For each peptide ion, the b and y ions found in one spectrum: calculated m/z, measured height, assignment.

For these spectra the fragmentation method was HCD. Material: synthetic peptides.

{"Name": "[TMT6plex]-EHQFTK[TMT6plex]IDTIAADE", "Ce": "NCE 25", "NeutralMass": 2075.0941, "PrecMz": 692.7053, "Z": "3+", "peaks": [[965.028, 35, "b13^2+"], [907.514, 67, "b12^2+"], [871.996, 84, "b11^2+"], [847.404, 2, "y8"], [836.477, 100, "b10^2+"], [790.922, 5, "y12^2+"], [779.935, 51, "b9^2+"], [729.411, 72, "b8^2+"], [671.898, 47, "b7^2+"], [619.293, 9, "y6"], [615.356, 30, "b6^2+"], [518.246, 7, "y5"], [496.272, 16, "b2"], [436.727, 5, "b5^2+"], [405.162, 40, "y4"], [386.203, 14, "b4^2+"], [359.213, 2, "b1"], [334.124, 26, "y3"], [312.669, 19, "b3^2+"], [263.087, 84, "y2"], [148.060, 37, "y1"]]}

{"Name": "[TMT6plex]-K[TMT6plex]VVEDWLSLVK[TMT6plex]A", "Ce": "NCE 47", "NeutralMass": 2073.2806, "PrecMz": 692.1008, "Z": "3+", "peaks": [[1328.798, 1, "b7"], [1215.714, 1, "b6"], [1045.661, 1, "y7"], [1029.635, 15, "b5"], [914.608, 3, "b4"], [859.581, 3, "y6"], [785.565, 4, "b3"], [746.497, 13, "y5"], [708.419, 2, "b8^2+"], [686.497, 7, "b2"], [664.903, 4, "b7^2+"], [659.465, 6, "y4"], [608.361, 9, "b6^2+"], [587.428, 16, "b1"], [546.381, 16, "y3"], [515.321, 100, "b5^2+"], [457.807, 12, "b4^2+"], [447.313, 30, "y2"], [430.294, 6, "y6^2+"], [393.286, 13, "b3^2+"], [343.752, 18, "b2^2+"], [294.218, 15, "b1^2+"]]}

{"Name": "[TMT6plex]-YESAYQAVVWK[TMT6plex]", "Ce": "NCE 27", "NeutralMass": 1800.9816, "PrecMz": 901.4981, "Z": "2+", "peaks": [[1426.720, 9, "b10"], [1409.763, 13, "y10"], [1280.720, 18, "y9"], [1240.641, 47, "b9"], [1193.688, 6, "y8"], [1141.573, 47, "b8"], [1122.651, 20, "y7"], [1042.504, 37, "b7"], [971.467, 36, "b6"], [959.588, 21, "y6"], [843.409, 38, "b5"], [831.529, 33, "y5"], [760.492, 30, "y4"], [680.345, 41, "b4"], [661.423, 69, "y3"], [609.308, 20, "b3"], [562.355, 100, "y2"], [522.276, 44, "b2"], [393.234, 29, "b1"], [376.276, 77, "y1"]]}

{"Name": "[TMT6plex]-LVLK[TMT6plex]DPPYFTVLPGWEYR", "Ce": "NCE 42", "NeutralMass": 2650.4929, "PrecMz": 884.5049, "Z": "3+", "peaks": [[1624.816, 9, "y13"], [1527.763, 2, "y12"], [1430.710, 1, "y11"], [1267.647, 3, "y10"], [1120.579, 3, "y9"], [1027.692, 7, "b5"], [1019.531, 3, "y8"], [920.462, 4, "y7"], [912.665, 1, "b4"], [807.378, 15, "y6"], [766.468, 2, "b9^2+"], [710.326, 3, "y5"], [692.934, 4, "b8^2+"], [653.304, 1, "y4"], [611.402, 1, "b7^2+"], [562.876, 5, "b6^2+"], [555.407, 9, "b3"], [514.349, 100, "b5^2+"], [467.225, 1, "y3"], [456.836, 8, "b4^2+"], [442.323, 22, "b2"], [404.193, 1, "y6^2+"], [343.254, 25, "b1"], [338.182, 17, "y2"], [175.119, 10, "y1"]]}

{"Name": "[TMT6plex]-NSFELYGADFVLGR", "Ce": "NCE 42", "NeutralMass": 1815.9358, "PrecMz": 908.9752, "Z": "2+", "peaks": [[1473.737, 3, "y13"], [1386.705, 3, "y12"], [1373.657, 2, "b10"], [1239.637, 4, "y11"], [1226.589, 16, "b9"], [1110.594, 11, "y10"], [1040.525, 7, "b7"], [997.510, 10, "y9"], [983.504, 12, "b6"], [834.447, 12, "y8"], [820.440, 47, "b5"], [777.425, 2, "y7"], [707.356, 75, "b4"], [706.388, 7, "y6"], [591.361, 100, "y5"], [578.314, 24, "b3"], [444.293, 11, "y4"], [431.245, 40, "b2"], [345.224, 17, "y3"], [344.213, 43, "b1"], [232.140, 16, "y2"], [175.119, 46, "y1"]]}

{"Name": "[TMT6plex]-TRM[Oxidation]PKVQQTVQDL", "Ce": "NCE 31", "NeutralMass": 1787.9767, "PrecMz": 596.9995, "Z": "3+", "peaks": [[829.448, 36, "b12^2+"], [771.935, 79, "b11^2+"], [707.906, 100, "b10^2+"], [658.371, 91, "b9^2+"], [607.847, 42, "b8^2+"], [543.818, 52, "b7^2+"], [479.789, 27, "b6^2+"], [474.256, 6, "y4"], [430.255, 12, "b5^2+"], [375.187, 15, "y3"], [247.129, 45, "y2"], [132.102, 33, "y1"]]}

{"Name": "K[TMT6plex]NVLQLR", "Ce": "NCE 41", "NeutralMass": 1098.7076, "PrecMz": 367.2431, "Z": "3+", "peaks": [[571.377, 7, "b3"], [529.346, 35, "y4"], [472.308, 90, "b2"], [416.262, 38, "y3"], [288.203, 21, "y2"], [175.119, 100, "y1"]]}

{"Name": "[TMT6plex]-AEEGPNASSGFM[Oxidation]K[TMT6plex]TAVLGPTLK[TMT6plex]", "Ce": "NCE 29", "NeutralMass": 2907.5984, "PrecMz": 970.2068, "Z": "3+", "peaks": [[1304.706, 9, "y21^2+"], [1276.601, 12, "b11"], [1267.172, 5, "b21^2+"], [1240.185, 7, "y20^2+"], [1210.630, 7, "b20^2+"], [1175.664, 13, "y19^2+"], [1128.719, 20, "y9"], [1111.580, 17, "b18^2+"], [1083.069, 22, "b17^2+"], [1072.511, 6, "b9"], [1027.671, 21, "y8"], [1026.527, 34, "b16^2+"], [985.479, 13, "b8"], [976.993, 19, "b15^2+"], [956.634, 26, "y7"], [941.474, 17, "b14^2+"], [898.447, 21, "b7"], [890.951, 7, "b13^2+"], [857.566, 64, "y6"], [827.410, 16, "b6"], [744.482, 100, "y5"], [743.492, 10, "y10^2+"], [687.460, 44, "y4"], [616.314, 25, "b4"], [590.407, 4, "y3"], [559.292, 50, "b3"], [489.360, 18, "y2"], [430.250, 36, "b2"], [376.276, 71, "y1"], [301.207, 30, "b1"]]}